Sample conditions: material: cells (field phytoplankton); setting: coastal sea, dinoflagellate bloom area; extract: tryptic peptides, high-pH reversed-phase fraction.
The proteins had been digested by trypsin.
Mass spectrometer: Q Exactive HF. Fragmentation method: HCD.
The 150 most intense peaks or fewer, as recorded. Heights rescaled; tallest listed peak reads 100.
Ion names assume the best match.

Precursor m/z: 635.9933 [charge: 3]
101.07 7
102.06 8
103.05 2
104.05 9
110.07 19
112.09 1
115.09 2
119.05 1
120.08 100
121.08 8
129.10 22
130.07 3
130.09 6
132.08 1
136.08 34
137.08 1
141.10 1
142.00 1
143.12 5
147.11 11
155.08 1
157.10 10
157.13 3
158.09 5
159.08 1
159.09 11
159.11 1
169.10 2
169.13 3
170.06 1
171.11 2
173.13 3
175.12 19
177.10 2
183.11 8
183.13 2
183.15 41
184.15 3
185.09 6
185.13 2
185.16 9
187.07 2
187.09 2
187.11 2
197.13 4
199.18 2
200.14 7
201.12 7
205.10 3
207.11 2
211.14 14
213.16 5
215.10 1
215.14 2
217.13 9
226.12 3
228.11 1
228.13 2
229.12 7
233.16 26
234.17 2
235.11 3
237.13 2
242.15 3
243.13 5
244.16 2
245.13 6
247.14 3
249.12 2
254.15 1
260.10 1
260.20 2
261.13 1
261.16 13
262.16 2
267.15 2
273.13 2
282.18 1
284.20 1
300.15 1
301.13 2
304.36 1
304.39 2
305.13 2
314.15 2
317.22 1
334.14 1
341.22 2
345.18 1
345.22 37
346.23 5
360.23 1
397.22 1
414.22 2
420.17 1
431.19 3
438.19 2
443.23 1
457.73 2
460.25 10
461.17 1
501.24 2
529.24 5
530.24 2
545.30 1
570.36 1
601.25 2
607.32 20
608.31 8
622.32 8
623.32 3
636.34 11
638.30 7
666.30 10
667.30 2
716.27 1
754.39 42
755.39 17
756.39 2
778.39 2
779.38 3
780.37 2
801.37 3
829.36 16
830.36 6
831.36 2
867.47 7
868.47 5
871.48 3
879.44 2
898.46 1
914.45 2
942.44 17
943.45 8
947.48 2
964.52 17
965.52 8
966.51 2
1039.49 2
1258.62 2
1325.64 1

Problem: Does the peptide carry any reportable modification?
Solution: No modification to report.

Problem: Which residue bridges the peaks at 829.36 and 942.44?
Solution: That is a gap of 113.08, so it matches leucine or isoleucine (L/I) (residue mass 113.08).

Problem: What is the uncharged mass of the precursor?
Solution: 1904.958 Da, calculated as (m/z − 1.00728) × 3.

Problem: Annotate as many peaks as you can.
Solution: {"175.12": "y1", "345.22": "y3", "460.25": "y4", "607.32": "y5", "754.39": "y6", "867.47": "y7", "964.52": "y8", "229.12": "b2", "529.24": "b4", "666.30": "b5", "829.36": "b6", "942.44": "b7", "1039.49": "b8", "158.09": "y1-NH3", "201.12": "a2", "501.24": "a4", "638.30": "a5", "801.37": "a6", "914.45": "a7", "143.12": "int(GL-CO)", "171.11": "int(GL)", "183.15": "int(LP-CO)", "211.14": "int(LP)", "233.16": "int(IF-CO)", "261.16": "int(IF)", "438.19": "int(YHH)", "601.25": "int(YHHY)", "110.07": "H immonium", "112.09": "R-NH3 immonium", "120.08": "F immonium", "136.08": "Y immonium", "121.08": "F immonium isotope", "137.08": "Y immonium isotope", "184.15": "int(LP-CO) isotope", "234.17": "int(IF-CO) isotope", "262.16": "int(IF) isotope", "346.23": "y3 isotope", "530.24": "b4 isotope", "667.30": "b5 isotope", "755.39": "y6 isotope", "756.39": "y6 2nd isotope", "830.36": "b6 isotope", "831.36": "b6 2nd isotope", "868.47": "y7 isotope", "943.45": "b7 isotope", "965.52": "y8 isotope"}

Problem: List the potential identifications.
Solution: LDYHHYLPIFFDGLR, high, 99%